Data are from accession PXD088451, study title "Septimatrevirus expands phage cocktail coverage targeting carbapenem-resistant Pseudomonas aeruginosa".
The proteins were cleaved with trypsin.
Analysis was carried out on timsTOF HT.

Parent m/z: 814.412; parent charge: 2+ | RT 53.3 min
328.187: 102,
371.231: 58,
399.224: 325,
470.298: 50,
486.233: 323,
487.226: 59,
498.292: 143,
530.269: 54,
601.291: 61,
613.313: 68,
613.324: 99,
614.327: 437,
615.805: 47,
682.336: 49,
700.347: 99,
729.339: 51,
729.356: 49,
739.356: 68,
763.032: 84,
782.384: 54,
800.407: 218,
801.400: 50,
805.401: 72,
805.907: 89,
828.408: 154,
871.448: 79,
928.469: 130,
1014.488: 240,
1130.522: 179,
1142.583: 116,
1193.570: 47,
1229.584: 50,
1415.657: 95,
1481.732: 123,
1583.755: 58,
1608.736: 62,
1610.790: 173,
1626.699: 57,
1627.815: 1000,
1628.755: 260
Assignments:
ion	m/z
b3	328.187
a4	371.231
b4	399.224
a5	470.298
y4	486.233
b5	498.292
b6	613.324
y5	614.327
b7-H2O	682.336
b7	700.347
b8-H2O	739.356
y6	800.407
precursor-H2O^2	805.401
precursor-H2O^2 M+1	805.907
b9	828.408
y7	871.448
y8	928.469
b10	1014.488
y10	1130.522
b11	1142.583
y11	1229.584
y13	1415.657
b14	1481.732
precursor	1627.815
Ranking:
1. LVN[Deamidated]AVDSGAWKPQNQ	0.98
Mods: deamidation on N3
Chemical formula: C71H110N20O24
Calculated mass: 1626.8002 Da
Matched intensity: 78%
Cleavages seen: 11 of 14
Precursor neutral mass: 1626.809 Da
Residues the ladder does not order: L1-V2, P12-N14